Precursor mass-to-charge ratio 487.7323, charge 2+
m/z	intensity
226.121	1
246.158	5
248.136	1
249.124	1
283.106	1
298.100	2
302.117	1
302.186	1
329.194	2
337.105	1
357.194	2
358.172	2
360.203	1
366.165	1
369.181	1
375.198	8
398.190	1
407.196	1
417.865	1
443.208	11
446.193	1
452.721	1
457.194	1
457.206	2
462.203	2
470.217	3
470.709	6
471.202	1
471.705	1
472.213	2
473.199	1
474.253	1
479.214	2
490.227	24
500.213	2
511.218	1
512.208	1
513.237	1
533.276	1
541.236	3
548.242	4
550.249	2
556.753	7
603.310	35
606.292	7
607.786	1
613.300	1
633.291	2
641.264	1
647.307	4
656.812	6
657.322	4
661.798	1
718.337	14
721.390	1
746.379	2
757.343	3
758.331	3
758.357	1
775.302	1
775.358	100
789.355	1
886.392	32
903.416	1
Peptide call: AQGDLEDAR
Conf.: moderate
Other candidates: AQGDLDEAR - very low
The peaks leave doubt about the order of one residue pair.
Interpreted peaks under the best match: 246.158 y2, 443.208 y8-H2O 2+, 472.213 y4-H2O, 473.199 y4-NH3, 479.214 p-NH3 2+, 490.227 y4, 603.310 y5, 718.337 y6, 757.343 y7-H2O, 758.331 y7-NH3, 775.358 y7, 886.392 y8-NH3, 903.416 y8

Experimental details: The sample is from Adineta vaga. Sample details: material: whole animal soluble protein extract. Protease used: trypsin. For these measurements the instrument was timsTOF Pro.